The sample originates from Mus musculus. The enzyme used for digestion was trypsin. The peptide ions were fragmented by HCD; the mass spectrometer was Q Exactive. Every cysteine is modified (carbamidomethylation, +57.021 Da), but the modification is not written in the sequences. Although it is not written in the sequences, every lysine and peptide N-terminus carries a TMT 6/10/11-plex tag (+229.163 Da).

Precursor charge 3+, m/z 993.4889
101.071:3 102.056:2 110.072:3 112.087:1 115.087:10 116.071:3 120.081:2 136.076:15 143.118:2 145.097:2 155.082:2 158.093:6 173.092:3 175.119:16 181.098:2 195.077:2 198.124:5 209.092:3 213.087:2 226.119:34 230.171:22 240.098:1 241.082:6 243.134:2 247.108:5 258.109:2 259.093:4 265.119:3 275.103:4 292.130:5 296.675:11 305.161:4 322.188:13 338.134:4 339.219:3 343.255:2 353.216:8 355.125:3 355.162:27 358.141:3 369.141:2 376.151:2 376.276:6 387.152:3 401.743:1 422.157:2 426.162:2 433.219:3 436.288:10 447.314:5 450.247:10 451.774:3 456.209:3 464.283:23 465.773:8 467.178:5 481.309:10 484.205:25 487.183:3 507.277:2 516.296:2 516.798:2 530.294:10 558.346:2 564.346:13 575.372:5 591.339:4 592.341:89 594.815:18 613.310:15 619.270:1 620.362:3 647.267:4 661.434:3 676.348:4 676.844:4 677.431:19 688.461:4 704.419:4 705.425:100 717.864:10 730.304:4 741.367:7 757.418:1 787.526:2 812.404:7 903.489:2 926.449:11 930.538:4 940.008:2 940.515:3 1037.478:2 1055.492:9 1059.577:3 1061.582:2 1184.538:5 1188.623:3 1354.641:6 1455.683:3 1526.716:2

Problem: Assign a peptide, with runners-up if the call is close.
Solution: PHQIPQEEYTATGLEENAQYQFR, probability 0.99

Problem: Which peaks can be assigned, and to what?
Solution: 101.071 [Q immonium]; 102.056 [E immonium]; 110.072 [H immonium]; 112.087 [R-17 immonium]; 120.081 [F immonium]; 136.076 [Y immonium]; 145.097 [internal TA-28]; 155.082 [internal TA-18]; 158.093 [y_1-17]; 173.092 [internal TA]; 175.119 [y_1]; 198.124 [internal PQ-28]; 226.119 [internal PQ]; 230.171 [cleaved tag]; 240.098 [internal QE-18]; 241.082 [internal EE-18]; 243.134 [internal LE]; 247.108 [internal YT-18]; 258.109 [internal QE]; 259.093 [internal EE]; 265.119 [internal YT]; 292.130 [internal QY]; 296.675 [b_3(2+)]; 305.161 [y_2-17]; 322.188 [y_2]; 353.216 [b_4(2+)]; 355.162 [internal PQE]; 369.141 [internal QEE-18]; 387.152 [internal QEE]; 401.743 [b_5(2+)]; 422.157 [internal EEY]; 433.219 [y_3-17]; 436.288 [a_2]; 450.247 [y_3]; 464.283 [b_2]; 465.773 [b_6(2+)]; 484.205 [internal PQEE]; 530.294 [b_7(2+)]; 564.346 [a_3]; 592.341 [b_3]; 594.815 [b_8(2+)]; 613.310 [y_4]; 647.267 [internal PQEEY]; 676.348 [b_9(2+)]; 676.844 [b_9(2+)+i]; 677.431 [a_4]; 705.425 [b_4]; 717.864 [b_10-18(2+)]; 741.367 [y_5]; 812.404 [y_6]; 926.449 [y_7]; 930.538 [b_6]; 1037.478 [y_8-18]; 1055.492 [y_8]; 1059.577 [b_7]; 1184.538 [y_9]; 1188.623 [b_8]; 1354.641 [y_11]; 1455.683 [y_12]; 1526.716 [y_13]

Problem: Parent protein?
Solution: Titin (Ttn, A2ASS6), residues 21032 to 21054.